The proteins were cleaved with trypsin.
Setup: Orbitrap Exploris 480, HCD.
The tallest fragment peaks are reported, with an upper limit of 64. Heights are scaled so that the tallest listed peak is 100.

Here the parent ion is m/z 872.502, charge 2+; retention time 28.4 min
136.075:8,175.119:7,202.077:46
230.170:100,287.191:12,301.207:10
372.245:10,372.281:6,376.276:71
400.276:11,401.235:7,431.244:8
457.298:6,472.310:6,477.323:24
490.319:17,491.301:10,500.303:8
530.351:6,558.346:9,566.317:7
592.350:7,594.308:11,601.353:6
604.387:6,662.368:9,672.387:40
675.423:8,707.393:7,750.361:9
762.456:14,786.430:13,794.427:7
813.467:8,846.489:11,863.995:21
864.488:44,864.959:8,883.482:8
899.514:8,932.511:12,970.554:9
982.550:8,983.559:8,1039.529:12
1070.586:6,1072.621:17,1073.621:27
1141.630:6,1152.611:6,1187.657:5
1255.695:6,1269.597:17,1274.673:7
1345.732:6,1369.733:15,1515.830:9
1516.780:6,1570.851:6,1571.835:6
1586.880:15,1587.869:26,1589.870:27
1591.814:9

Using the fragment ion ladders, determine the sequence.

The 2+ precursor at m/z 872.502 corresponds to a neutral mass of 1742.989 Da.

Reading from the C-terminal end, the y series starts at water plus a proton (19.018):
y1 376.276: +357.258 = K(+229.16)
y2 491.301: +115.025 = D
y3 604.387: +113.086 = L/I
y4 675.423: +71.036 = A
y5 762.456: +87.033 = S
y 1072.621: +310.165 = a gap, left open
Gap from the last y ion to MH+: 671.38 = a gap, left open

b ladder, read from the N-terminal end, beginning with a proton (1.007):
b1 287.191: +286.184 = G with the terminal +229.16
b2 400.276: +113.085 = L/I
b3 457.298: +57.022 = G
b4 558.346: +101.048 = T
b5 672.387: +114.041 = N
b7 883.482: +211.095 = a gap, perhaps N + P
b8 982.550: +99.068 = V

The steps fix [+229.1629]-GLGTN[211.095]VSALDK[+229.1629], where a mass stands for residues that they leave open. Read L as L or I.

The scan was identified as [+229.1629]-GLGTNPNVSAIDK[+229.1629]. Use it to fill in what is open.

PN weighs 211.096, for the gap of 211.095.
Its calculated mass is 1742.993 Da, and the precursor gives 1742.989.

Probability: 0.99
Annotated peaks: whole tag 230.17; b1 287.19; a2 372.28; y1 376.28; b2 400.28; b3 457.30; y2 491.30; a4 530.35; b4 558.35; y3 604.39; b5 672.39; y4 675.42; y5 762.46; p-NH3²⁺ 864.00; b7 883.48; b8 982.55; b8 M+1 983.56; y8 1072.62